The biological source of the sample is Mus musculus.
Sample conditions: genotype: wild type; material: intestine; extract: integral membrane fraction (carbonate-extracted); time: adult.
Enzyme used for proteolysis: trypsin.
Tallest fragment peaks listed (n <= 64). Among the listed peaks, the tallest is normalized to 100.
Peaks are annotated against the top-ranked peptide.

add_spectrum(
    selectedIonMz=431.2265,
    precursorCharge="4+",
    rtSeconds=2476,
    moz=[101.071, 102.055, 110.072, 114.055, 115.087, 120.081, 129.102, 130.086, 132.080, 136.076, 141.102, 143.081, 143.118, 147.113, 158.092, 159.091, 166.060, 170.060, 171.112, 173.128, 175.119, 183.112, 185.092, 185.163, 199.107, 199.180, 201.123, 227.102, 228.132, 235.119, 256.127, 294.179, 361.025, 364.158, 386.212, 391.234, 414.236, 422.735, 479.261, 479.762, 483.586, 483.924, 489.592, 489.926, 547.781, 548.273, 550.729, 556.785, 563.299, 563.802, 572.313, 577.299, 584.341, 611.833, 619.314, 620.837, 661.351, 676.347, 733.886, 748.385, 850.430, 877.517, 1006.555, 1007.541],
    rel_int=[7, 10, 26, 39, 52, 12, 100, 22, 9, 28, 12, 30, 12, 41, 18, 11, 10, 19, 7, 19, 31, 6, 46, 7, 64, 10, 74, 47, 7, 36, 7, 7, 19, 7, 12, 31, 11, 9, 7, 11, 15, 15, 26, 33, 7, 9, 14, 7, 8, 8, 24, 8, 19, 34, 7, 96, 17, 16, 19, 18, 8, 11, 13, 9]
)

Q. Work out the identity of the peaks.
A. 147.113 [y1 +K], 294.179 [y2 +F], 391.234 [y3 +P], 877.517 [y7], 1006.555 [y8 +E], 572.313 [y9(2+) +H], 620.837 [y10(2+) +P], 733.886 [y12(2+) +PE], 489.592 [y12(3+)], 114.055 [b1 +(ac)-A], 185.092 [b2 +A], 256.127 [b3 +A], 129.102 [y1-H2O], 130.086 [y1-NH3], 563.299 [y9-H2O(2+)], 563.802 [y9-NH3(2+)], 611.833 [y10-H2O(2+)], 676.347 [y11-H2O(2+)], 228.132 [a3], 364.158 [EPH internal], 102.055 [E immonium], 110.072 [H immonium], 120.081 [F immonium], 489.926 [y12(3+) isotope]

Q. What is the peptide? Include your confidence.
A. {"(ac)-AAAPEPHETEKKPFK": 0.99}

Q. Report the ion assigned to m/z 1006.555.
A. At m/z 1006.555 the ion is y8, which denotes the last 8 residues (ETEKKPFK), charge 1+.

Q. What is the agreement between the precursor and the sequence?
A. The error is -0.9 ppm, given a calculated m/z of 431.2269.